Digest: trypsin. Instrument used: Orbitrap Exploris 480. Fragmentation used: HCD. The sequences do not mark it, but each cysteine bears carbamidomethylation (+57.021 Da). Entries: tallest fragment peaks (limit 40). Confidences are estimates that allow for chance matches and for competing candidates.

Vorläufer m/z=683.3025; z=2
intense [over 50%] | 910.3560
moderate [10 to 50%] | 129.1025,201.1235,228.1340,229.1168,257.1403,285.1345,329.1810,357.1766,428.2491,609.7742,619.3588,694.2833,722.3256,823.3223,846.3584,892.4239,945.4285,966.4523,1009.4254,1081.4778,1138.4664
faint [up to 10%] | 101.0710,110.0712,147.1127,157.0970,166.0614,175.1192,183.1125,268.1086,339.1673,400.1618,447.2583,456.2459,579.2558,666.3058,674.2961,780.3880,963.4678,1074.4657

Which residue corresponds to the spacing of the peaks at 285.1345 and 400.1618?
Difference 115.0273, in line with aspartate (D) (residue mass 115.0269).

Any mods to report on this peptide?
The answer is no.

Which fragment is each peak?
y1	147.1127
y5	447.2583
y8	780.3880
y10	966.4523
y11	1081.4778
y12 2+	609.7742
b2	285.1345
b3	400.1618
y1-H2O	129.1025
y2-NH3	201.1235
a2	257.1403
parent-H2O 2+	674.2961
imm H	110.0712

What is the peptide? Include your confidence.
FHDGEAFDAASAK
Chance of being right: 90%
Close rivals: -
Likely co-fragmented peptide: AGVEVSEDEM[+15.9949]QR/2 at m/z 683.30, with y1 175.1192, b3 228.1340, b4 357.1766, b5 456.2459, y4 579.2558, y5 694.2833, y6 823.3223, y7 910.3560, y8 1009.4254, y9 1138.4664